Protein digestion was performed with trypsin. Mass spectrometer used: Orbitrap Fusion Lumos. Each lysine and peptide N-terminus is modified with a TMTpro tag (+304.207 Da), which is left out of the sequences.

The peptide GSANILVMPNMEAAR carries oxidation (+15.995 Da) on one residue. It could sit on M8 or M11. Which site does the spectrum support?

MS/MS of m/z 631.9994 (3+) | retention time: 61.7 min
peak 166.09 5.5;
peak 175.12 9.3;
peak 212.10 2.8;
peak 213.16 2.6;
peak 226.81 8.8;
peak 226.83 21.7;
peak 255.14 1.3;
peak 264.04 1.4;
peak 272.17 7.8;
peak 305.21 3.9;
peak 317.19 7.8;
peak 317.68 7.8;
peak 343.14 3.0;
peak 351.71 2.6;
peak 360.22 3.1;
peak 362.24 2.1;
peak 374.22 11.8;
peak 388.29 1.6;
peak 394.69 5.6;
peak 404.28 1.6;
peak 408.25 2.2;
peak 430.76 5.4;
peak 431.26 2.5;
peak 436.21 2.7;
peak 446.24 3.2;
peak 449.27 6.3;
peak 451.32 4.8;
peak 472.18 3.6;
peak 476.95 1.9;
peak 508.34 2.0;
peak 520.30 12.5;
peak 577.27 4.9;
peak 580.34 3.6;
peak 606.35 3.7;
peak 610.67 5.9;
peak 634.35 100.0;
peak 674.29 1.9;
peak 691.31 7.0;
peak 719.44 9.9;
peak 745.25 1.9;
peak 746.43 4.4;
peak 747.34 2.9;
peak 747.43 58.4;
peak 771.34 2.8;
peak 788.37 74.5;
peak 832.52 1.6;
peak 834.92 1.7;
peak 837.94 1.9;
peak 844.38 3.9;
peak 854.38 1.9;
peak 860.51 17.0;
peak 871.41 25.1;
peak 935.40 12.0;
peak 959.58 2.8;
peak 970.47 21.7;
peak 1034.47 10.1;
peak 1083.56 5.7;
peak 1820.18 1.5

Checked against y7++ at 394.69, y6+ at 691.31 and y7+ at 788.37: M8 fits, no fit for M11. The modification resides on M8; written in full, GSANILVM(ox)PNMEAAR.

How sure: firm
Fragment assignments: 175.12 (y1+), 212.10 (internal PN), 213.16 (internal LV), 305.21 (intact tag), 317.19 (y3+), 343.14 (internal PNM), 362.24 (b1+), 394.69 (y7++), 431.26 (b2-H2O+), 446.24 (y4+), 449.27 (b2+), 472.18 (internal PNME), 520.30 (b3+), 577.27 (y5+), 606.35 (a4+), 610.67 (p-CH4SO+++), 634.35 (b4+), 674.29 (y6-NH3+), 691.31 (y6+), 719.44 (a5+), 747.43 (b5+), 771.34 (y7-NH3+), 788.37 (y7+), 832.52 (a6+), 860.51 (b6+), 871.41 (y8-CH4SO+), 935.40 (y8+), 959.58 (b7+), 970.47 (y9-CH4SO+), 1034.47 (y9+), 1083.56 (y10-CH4SO+)